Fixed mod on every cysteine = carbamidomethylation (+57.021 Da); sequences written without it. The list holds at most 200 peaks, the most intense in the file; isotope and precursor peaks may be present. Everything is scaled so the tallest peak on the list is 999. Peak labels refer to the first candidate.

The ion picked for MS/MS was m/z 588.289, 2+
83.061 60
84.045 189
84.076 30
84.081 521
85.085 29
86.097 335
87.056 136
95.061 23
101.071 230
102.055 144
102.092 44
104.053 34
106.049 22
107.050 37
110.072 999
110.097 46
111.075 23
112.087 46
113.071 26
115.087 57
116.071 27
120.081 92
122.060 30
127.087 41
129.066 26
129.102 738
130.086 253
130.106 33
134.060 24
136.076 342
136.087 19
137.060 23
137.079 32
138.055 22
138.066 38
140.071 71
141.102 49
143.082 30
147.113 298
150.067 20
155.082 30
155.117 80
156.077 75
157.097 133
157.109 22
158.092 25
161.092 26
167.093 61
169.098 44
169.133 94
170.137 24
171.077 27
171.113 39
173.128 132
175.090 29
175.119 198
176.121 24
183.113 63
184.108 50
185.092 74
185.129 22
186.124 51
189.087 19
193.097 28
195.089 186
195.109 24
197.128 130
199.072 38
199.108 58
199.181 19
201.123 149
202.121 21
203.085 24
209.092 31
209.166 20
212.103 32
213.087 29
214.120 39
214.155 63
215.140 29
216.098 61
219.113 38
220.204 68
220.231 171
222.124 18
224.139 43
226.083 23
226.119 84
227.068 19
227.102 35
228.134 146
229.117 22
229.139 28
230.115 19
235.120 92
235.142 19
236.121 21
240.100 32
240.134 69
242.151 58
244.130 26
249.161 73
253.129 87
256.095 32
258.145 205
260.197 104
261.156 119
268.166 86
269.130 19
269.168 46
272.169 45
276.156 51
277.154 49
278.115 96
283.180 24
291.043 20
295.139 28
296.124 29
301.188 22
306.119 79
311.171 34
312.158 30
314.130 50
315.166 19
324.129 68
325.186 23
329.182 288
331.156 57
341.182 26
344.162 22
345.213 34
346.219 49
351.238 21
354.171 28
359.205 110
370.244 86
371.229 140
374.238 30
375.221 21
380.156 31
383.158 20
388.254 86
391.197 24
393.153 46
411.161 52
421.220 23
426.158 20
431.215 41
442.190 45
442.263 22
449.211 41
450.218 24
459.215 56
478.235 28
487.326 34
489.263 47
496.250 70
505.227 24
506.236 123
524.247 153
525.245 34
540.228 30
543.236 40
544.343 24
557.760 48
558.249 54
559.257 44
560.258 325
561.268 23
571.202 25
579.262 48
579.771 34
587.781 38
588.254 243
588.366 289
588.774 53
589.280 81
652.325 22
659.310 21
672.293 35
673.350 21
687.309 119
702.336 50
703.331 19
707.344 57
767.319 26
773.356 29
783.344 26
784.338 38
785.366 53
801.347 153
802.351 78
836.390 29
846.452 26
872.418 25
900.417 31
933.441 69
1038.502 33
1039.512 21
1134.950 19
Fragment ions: {"147.113": "y1 +K", "276.156": "y2 +E", "375.221": "y3 +V", "489.263": "y4 +N", "652.325": "y5 +Y", "1038.502": "y9", "195.089": "b2 +HG", "324.129": "b3 +E", "411.161": "b4 +S", "524.247": "b5 +I", "687.309": "b6 +Y", "344.162": "b6^2+", "801.347": "b7 +N", "900.417": "b8 +V", "129.102": "y1-H2O", "130.086": "y1-NH3", "258.145": "y2-H2O", "306.119": "b3-H2O", "393.153": "b4-H2O", "506.236": "b5-H2O", "783.344": "b7-H2O", "167.093": "a2", "496.250": "a5", "659.310": "a6", "773.356": "a7", "579.771": "precursor-NH3^2+", "391.197": "internal IYN", "84.045": "Imm-E-H2O", "84.081": "Imm-K-NH3", "86.097": "Imm-L/I", "87.056": "Imm-N", "102.055": "Imm-E", "110.072": "Imm-H", "136.076": "Imm-Y", "85.085": "Imm-K-NH3 isotope", "111.075": "Imm-H isotope", "130.106": "y1-H2O isotope", "137.079": "Imm-Y isotope", "802.351": "b7 isotope", "1039.512": "y9 isotope"}
What it could be:
#1 HGESIYNVEK (confident)
PTMs: none
Elemental formula: C51H78N14O18
Monoisotopic mass: 1174.5619 Da
Share of listed intensity explained: 41%
Organism: Saccharomyces cerevisiae
Neutral mass: 1174.563 Da
Residues the ladder does not order: none

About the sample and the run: The sample material stems from Saccharomyces cerevisiae. The sample: strain: BY4741; material: anti-HA immunoprecipitate of cell lysate; genotype: rub1 deletion expressing HA-tagged P. falciparum NEDD8; treatment: anti-HA immunoprecipitation; medium: YPD; extract: in-gel tryptic digest. Digestion protease: trypsin. Mass spectrometer Q Exactive HF, fragmentation HCD.